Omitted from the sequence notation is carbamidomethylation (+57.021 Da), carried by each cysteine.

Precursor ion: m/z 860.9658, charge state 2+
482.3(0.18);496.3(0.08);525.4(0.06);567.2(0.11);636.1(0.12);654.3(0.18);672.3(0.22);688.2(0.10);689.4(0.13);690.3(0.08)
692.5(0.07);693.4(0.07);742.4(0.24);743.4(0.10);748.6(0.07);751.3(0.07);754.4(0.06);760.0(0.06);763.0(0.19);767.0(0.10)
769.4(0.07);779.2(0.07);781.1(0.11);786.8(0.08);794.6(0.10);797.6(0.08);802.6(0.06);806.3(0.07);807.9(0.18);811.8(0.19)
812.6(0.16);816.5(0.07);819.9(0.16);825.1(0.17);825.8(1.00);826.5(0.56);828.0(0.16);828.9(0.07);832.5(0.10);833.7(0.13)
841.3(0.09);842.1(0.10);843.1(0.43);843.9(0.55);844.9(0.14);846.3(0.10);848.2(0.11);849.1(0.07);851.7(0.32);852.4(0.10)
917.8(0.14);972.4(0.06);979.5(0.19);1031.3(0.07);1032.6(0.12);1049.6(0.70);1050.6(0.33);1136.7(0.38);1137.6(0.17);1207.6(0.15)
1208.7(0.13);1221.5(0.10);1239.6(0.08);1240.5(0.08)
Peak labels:
1049.6	y9
1136.7	y10
1050.6	y9 M+1
851.7	precursor-H2O 2+
742.4	y6
672.3	b7
979.5	b10
482.3	y4
654.3	b7-H2O
1137.6	y10 M+1
1207.6	y11
1208.7	y11 M+1
1032.6	y9-NH3
743.4	y6 M+1
1239.6	b12
1240.5	b12 M+1
496.3	b5-H2O
769.4	b8
751.3	b8-H2O
525.4	y9 2+
760.0	y14-H2O 2+
Leading candidate: SPESLASPPLPYPPLR, 90%
Chemical formula: C80H125N19O23; Explained intensity: 37%; Backbone bonds with an ion: 6 of 15; Measured neutral mass: 1719.917 Da; Order not fixed by the main ion series: S1-L5, P9-L10, P11-Y12, P13-R16

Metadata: Digested with trypsin. Dissociation method: CID. Expect fragment mass errors of up to 0.5 m/z.